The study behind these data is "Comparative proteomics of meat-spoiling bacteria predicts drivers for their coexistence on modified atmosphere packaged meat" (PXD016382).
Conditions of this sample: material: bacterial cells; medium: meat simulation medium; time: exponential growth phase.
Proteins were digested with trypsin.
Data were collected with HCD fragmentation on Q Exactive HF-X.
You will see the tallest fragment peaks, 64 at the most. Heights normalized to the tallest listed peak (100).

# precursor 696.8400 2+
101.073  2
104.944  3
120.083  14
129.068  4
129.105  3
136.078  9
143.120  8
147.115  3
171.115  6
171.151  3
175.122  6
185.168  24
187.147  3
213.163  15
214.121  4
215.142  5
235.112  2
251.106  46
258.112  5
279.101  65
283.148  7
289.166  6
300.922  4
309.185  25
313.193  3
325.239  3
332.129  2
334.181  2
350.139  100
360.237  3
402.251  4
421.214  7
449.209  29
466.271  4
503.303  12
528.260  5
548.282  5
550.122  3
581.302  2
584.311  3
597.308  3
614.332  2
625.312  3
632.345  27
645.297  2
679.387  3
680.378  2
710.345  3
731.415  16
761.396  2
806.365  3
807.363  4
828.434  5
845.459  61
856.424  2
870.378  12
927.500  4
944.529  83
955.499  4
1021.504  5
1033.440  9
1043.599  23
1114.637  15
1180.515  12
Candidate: LVFYC(+57.02)EDGYVK (confidence 90%)
Chemical formula: C65H93N13O19S
Calculated monoisotopic mass: 1391.6431 Da
Backbone bonds with an ion: 7 of 10
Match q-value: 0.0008
Protein match: Putative regulator of WalRK (walI, A0A1D2K426)
Precursor neutral mass: 1391.665 Da
Ion assignments:
- a2+, 185.168
- b2+, 213.163
- F immonium, 120.083
- y7+, 870.378
- y9+, 1180.515
- Y immonium, 136.078
- y8+, 1033.440
- y4+, 466.271
- y1+, 147.115
- y6+, 710.345
- b3+, 360.237
- y1-H2O+, 129.105
- y5+, 581.302
Probable second peptide in the scan: DYAVVNVETLNR (2+, m/z 696.87): y1+ 175.122, b2+ 279.101, y2+ 289.166, b3+ 350.139, y3+ 402.251, b4+ 449.209, y4+ 503.303, b5+ 548.282, y5+ 632.345, y6+ 731.415, b7+ 761.396, y7+ 845.459, y8+ 944.529, y9+ 1043.599, y10+ 1114.637